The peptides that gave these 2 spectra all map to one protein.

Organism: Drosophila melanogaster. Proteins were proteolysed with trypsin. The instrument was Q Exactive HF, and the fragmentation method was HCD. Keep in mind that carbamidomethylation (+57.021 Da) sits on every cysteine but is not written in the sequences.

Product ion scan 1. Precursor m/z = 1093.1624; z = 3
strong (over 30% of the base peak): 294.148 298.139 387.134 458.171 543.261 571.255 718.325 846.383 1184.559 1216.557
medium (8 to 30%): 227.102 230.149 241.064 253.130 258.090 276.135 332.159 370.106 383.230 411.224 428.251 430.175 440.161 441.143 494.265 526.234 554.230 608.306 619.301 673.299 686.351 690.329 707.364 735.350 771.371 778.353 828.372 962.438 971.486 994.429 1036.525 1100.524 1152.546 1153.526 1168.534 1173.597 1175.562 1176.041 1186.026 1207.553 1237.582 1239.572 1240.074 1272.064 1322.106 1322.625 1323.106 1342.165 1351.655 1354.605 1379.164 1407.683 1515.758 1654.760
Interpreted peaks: int PE (227.102) | y2-CH4SO (230.149) | b2 (258.090) | y2-H2O (276.135) | y2 (294.148) | int PEA (298.139) | int PSF (332.159) | b3 (387.134) | int PEAL (411.224) | a4 (430.175) | b4-H2O (440.161) | b4 (458.171) | y4 (494.265) | a5 (543.261) | b5 (571.255) | y5 (608.306) | y10^2+ (619.301) | int PEALFQ (686.351) | a6 (690.329) | b6 (718.325) | y6 (771.371) | b7-H2O (828.372) | b7 (846.383) | y17-CH4SO^2+ (962.438) | y8 (971.486) | y17^2+ (994.429) | y9-CH4SO (1036.525) | y9 (1100.524) | y10-CH4SO (1173.597) | y21-CH4SO^2+ (1184.559) | y21-H2O^2+ (1207.553) | y21^2+ (1216.557) | y10 (1237.582) | y22-NH3^2+ (1272.064) | y12 (1407.683) | y14 (1654.760)
Best match: CPEALFQPSFLGM(ox)ESCGIHETVYNSIM(ox)K (confidence 0.99)

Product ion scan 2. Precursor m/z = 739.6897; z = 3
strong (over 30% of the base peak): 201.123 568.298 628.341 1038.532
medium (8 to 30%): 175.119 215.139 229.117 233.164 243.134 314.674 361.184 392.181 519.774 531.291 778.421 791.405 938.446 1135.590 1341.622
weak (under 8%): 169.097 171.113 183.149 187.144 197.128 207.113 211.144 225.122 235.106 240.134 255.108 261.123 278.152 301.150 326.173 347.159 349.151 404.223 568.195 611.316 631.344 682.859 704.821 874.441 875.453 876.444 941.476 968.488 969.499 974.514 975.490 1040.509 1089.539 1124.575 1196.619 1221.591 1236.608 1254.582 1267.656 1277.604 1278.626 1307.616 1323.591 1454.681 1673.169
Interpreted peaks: y1 (175.119) | a2 (201.123) | b2 (229.117) | int NSV (301.150) | y6^2+ (314.674) | int YAN (349.151) | y3 (361.184) | b3 (392.181) | y5 (531.291) | y6-NH3 (611.316) | y6 (628.341) | y7 (791.405) | y8-CH4SO (874.441) | b8 (876.444) | y8 (938.446) | y9-CH4SO (975.490) | y12 (1254.582) | y13-CH4SO (1277.604) | y13-H2O (1323.591) | y13 (1341.622) | y14 (1454.681)
Best match: DLYANSVLSGGTTM(ox)YPGIADR (confidence 0.99)

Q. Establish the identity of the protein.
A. Actin, indirect flight muscle (Act88F, P83967).

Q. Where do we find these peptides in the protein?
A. CPEALFQPSFLGMESCGIHETVYNSIMK (258-285), DLYANSVLSGGTTMYPGIADR (293-313).

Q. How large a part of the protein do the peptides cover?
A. 13%, that is 49 of 376 residues.